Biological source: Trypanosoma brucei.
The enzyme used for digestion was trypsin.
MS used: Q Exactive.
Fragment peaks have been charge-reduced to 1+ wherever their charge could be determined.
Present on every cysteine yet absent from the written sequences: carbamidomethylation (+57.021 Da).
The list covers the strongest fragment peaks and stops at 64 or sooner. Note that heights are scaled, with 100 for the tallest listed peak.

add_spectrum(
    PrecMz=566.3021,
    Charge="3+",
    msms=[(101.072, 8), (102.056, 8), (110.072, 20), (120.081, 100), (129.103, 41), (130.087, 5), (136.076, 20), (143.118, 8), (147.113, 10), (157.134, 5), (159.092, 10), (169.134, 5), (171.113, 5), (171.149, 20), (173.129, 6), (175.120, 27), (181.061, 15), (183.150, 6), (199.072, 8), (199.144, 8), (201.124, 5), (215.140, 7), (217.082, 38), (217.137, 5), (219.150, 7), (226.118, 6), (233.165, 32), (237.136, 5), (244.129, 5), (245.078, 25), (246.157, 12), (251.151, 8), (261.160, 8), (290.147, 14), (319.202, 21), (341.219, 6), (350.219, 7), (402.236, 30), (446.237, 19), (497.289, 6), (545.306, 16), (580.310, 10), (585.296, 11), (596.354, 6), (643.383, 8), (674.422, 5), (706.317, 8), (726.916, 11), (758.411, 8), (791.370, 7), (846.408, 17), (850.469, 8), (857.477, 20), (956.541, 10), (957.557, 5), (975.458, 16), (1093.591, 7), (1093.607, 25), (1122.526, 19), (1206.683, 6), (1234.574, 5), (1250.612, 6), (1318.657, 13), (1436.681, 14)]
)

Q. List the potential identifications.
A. DEFVIHVVDLQPSAK (confidence 99%)

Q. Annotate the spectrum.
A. y1 +K (147.113), y4 +PSA (402.236), y6 +LQ (643.383), y7 +D (758.411), y8 +V (857.477), y9 +V (956.541), y10 +H (1093.607), y11 +I (1206.683), y13++ +FV (726.916), b2 +DE (245.078), y1-H2O (129.103), y1-NH3 (130.087), y2-NH3 (201.124), a2 (217.082), VIH internal (350.219), FVIH internal (497.289), Q immonium (101.072), E immonium (102.056), H immonium (110.072), F immonium (120.081)

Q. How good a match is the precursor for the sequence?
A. The computed m/z is 566.3017; the error is therefore +0.8 ppm.

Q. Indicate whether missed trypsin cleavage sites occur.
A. Zero missed sites.